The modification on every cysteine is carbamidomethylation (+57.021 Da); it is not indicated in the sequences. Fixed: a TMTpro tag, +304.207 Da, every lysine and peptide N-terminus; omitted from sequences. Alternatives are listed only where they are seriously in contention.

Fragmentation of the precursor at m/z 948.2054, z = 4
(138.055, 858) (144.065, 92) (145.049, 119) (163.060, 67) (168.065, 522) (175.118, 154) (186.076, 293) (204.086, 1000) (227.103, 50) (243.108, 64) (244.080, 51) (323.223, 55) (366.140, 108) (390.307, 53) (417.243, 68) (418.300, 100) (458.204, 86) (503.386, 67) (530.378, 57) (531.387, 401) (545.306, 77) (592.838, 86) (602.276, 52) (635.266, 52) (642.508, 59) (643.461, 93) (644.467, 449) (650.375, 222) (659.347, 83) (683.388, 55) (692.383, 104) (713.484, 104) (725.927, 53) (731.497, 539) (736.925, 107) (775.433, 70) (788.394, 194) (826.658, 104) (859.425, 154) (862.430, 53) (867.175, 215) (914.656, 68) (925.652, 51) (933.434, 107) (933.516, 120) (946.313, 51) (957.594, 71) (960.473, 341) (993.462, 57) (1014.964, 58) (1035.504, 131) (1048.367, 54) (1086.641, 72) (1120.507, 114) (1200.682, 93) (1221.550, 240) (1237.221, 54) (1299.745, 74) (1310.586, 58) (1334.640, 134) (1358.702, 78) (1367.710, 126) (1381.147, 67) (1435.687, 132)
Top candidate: no confident match
Measured neutral mass: 3788.792 Da

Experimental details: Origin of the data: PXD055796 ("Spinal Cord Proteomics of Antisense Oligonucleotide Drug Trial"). The sample derives from Homo sapiens. Sample conditions: run type: fraction series; material: spinal cord tissue; extract: high-pH reversed-phase peptide fraction; fraction: 62. Digestion was done with trypsin. These are HCD spectra acquired on Orbitrap Astral.